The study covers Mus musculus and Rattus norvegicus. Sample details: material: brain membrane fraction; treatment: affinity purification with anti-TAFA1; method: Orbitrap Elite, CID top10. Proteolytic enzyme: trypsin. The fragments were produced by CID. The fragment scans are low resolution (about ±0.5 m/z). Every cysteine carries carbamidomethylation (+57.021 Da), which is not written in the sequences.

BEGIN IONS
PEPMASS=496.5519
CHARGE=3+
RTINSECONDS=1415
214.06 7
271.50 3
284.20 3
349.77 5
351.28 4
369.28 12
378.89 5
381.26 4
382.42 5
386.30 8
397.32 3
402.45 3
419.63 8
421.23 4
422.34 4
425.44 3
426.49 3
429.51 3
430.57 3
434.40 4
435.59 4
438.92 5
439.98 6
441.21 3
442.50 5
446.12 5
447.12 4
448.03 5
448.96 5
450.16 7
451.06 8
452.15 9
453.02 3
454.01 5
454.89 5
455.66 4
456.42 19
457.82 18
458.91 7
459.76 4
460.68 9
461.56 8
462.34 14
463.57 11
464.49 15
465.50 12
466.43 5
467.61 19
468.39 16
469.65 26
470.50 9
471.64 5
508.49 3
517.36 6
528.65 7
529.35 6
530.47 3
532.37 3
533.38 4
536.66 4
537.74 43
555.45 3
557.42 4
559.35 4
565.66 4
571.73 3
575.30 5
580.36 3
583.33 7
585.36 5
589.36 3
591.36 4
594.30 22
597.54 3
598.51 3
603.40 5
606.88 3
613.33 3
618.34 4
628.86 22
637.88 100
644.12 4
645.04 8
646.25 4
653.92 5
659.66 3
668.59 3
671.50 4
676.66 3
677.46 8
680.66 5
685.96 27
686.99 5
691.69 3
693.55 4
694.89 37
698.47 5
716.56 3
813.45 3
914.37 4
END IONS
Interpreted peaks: y3 = 381.26; y5 = 583.33; y8 = 914.37; y8++ = 457.82; y9++ = 537.74; y10++ = 594.30; y11++ = 637.88; y12++ = 694.89; b2 = 214.06; y11-H2O++ = 628.86; y12-H2O++ = 685.96
Hits:
1. VNSLCTDDDSPHK [0.99]
Modifications: only the fixed ones
Molecular formula: C59H94N18O25S
Calculated mass: 1486.6358 Da
Precursor error: -1.3 ppm
Share of listed intensity explained: 36%
Cleavages seen: 7 of 12
Order not fixed by the main ion series: T6-D8, D9-S10, P11-K13